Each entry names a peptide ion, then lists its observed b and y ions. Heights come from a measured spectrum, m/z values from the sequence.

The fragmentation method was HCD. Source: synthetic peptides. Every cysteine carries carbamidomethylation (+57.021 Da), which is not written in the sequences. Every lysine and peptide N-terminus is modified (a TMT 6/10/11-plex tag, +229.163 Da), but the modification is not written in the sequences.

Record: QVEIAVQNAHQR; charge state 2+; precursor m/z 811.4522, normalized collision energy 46
> 358.229 [100%] = b1
> 586.340 [82%] = b3
> 770.461 [56%] = b5
> 175.119 [52%] = y1
> 699.424 [37%] = b4
> 457.297 [34%] = b2
> 303.178 [18%] = y2
> 869.529 [18%] = b6
> 1036.565 [14%] = y9
> 440.236 [13%] = y3
> 1165.607 [13%] = y10
> 511.274 [11%] = y4
> 923.481 [9%] = y8
> 1264.676 [8%] = y11
> 625.316 [7%] = y5
> 997.588 [7%] = b7

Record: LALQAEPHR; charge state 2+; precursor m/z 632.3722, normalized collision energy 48
> 175.119 [100%] = y1
> 414.291 [67%] = b2
> 409.231 [54%] = y3
> 343.254 [53%] = b1
> 527.375 [44%] = b3
> 655.434 [40%] = b4
> 726.471 [15%] = b5
> 855.514 [6%] = b6
> 312.178 [5%] = y2
> 609.310 [4%] = y5
> 921.490 [4%] = y8
> 538.273 [3%] = y4
> 737.369 [2%] = y6
> 850.453 [2%] = y7

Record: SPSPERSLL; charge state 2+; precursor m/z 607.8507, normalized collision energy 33
> 317.202 [100%] = b1
> 898.499 [70%] = y8
> 442.245 [42%] = b6++
> 542.303 [33%] = b8++
> 501.287 [30%] = b3
> 727.382 [24%] = b5
> 488.319 [22%] = y4
> 485.761 [19%] = b7++
> 714.414 [9%] = y6
> 245.186 [6%] = y2
> 449.753 [4%] = y8++
> 801.446 [4%] = y7
> 132.102 [3%] = y1

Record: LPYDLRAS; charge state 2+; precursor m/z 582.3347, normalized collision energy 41
> 446.272 [100%] = y4
> 718.397 [62%] = b4
> 343.254 [46%] = b1
> 821.415 [39%] = y7
> 603.370 [7%] = b3
> 831.481 [7%] = b5
> 494.295 [6%] = b6++
> 333.188 [5%] = y3
> 561.299 [5%] = y5
> 440.307 [3%] = b2
> 724.362 [3%] = y6
> 106.050 [1%] = y1

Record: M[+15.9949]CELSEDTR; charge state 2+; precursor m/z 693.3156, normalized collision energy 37
> 276.167 [100%] = y2
> 175.119 [8%] = y1
> 1110.464 [5%] = b7
> 720.352 [4%] = y6
> 1009.425 [4%] = y8
> 391.194 [3%] = y3
> 849.395 [3%] = y7
> 377.206 [2%] = b1
> 607.268 [2%] = y5
> 666.279 [2%] = b3
> 779.363 [2%] = b4

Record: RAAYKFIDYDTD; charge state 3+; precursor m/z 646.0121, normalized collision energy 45
> 712.427 [100%] = b8++
> 235.092 [89%] = y2
> 598.371 [80%] = b6++
> 524.837 [78%] = b5++
> 691.409 [74%] = b4
> 386.271 [72%] = b1
> 134.045 [61%] = y1
> 193.639 [35%] = b1++
> 654.913 [28%] = b7++
> 457.308 [17%] = b2
> 528.346 [15%] = b3

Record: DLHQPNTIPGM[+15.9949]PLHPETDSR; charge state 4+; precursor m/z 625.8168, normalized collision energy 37
> 262.151 [100%] = y2
> 704.321 [89%] = y6
> 595.340 [86%] = b3
> 723.399 [60%] = b4
> 362.203 [53%] = b4++
> 458.281 [45%] = b2
> 676.817 [39%] = y12++
> 345.197 [24%] = b1
> 1051.517 [22%] = y9
> 841.380 [21%] = y7
> 298.174 [18%] = b3++
> 467.751 [16%] = b6++
> 518.275 [15%] = b7++
> 651.854 [14%] = b10++
> 526.262 [12%] = y9++
> 175.119 [9%] = y1
> 421.194 [9%] = y7++
> 352.664 [7%] = y6++
> 478.226 [7%] = y4
> 574.817 [7%] = b8++
> 599.780 [4%] = y10++
> 607.268 [4%] = y5
> 1352.626 [4%] = y12
> 410.729 [3%] = b5++
> 451.547 [3%] = y12+++
> 628.290 [3%] = y11++
> 733.359 [3%] = y13++
> 377.178 [2%] = y3
> 889.431 [2%] = y16++
> 954.464 [2%] = y8
> 1148.626 [2%] = b8

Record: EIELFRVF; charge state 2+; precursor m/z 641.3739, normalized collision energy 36
> 714.424 [100%] = b4
> 601.339 [96%] = b3
> 509.300 [71%] = b6++
> 359.213 [44%] = b1
> 923.535 [41%] = y7
> 861.492 [37%] = b5
> 681.408 [28%] = y5
> 472.297 [20%] = b2
> 166.086 [19%] = y1
> 810.451 [15%] = y6
> 265.155 [11%] = y2
> 421.256 [6%] = y3
> 558.834 [6%] = b7++

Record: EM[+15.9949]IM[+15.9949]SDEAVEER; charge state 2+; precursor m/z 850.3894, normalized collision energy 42
> 304.162 [100%] = y2
> 175.119 [88%] = y1
> 359.213 [82%] = b1
> 732.352 [61%] = y6
> 603.310 [32%] = y5
> 847.379 [15%] = y7
> 506.248 [13%] = b2
> 934.411 [13%] = y8
> 433.204 [10%] = y3
> 619.332 [8%] = b3
> 532.273 [6%] = y4
> 766.368 [2%] = b4
> 968.427 [1%] = b6
> 1396.617 [1%] = b10

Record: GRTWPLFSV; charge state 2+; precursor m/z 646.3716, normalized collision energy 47
> 414.240 [100%] = b5++
> 205.118 [57%] = y2
> 470.782 [33%] = b6++
> 365.714 [29%] = b4++
> 443.293 [26%] = b2
> 118.086 [25%] = y1
> 544.340 [17%] = b3
> 287.192 [13%] = b1
> 730.420 [13%] = b4
> 827.473 [12%] = b5
> 940.557 [11%] = b6
> 562.324 [8%] = y5

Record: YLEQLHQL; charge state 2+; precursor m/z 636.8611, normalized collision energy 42
> 763.419 [100%] = b4
> 635.360 [75%] = b3
> 393.234 [40%] = b1
> 506.318 [35%] = b2
> 876.503 [25%] = b5
> 397.219 [10%] = y3
> 132.102 [7%] = y1
> 260.160 [5%] = y2